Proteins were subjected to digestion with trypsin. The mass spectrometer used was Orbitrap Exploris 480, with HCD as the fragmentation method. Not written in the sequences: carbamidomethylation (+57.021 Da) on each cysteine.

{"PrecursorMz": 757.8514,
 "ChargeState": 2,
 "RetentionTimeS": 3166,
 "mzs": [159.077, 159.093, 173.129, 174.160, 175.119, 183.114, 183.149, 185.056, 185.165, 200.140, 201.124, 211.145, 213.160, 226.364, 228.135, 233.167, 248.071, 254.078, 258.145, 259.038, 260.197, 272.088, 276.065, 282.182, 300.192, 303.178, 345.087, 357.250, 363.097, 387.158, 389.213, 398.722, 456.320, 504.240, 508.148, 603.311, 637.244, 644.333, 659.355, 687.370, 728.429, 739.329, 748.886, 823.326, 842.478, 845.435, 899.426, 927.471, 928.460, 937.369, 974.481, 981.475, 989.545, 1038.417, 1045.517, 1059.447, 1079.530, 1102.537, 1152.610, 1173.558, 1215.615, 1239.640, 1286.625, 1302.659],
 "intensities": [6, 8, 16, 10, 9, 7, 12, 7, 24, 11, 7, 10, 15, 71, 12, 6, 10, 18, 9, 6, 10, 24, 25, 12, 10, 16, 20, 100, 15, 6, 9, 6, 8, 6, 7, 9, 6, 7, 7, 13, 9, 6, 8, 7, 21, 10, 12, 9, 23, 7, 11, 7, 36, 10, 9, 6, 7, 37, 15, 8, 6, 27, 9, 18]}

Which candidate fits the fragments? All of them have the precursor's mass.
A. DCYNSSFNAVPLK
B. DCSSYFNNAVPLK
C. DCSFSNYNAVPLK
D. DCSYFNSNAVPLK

Candidate D.

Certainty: almost certain
Annotated peaks: {"248.07": "a(2)", "260.20": "y(2)", "276.07": "b(2)", "345.09": "b(3)-H2O", "357.25": "y(3)", "363.10": "b(3)", "456.32": "y(4)", "508.15": "b(4)-H2O", "728.43": "y(7)", "842.48": "y(8)", "989.55": "y(9)", "1152.61": "y(10)", "1239.64": "y(11)"}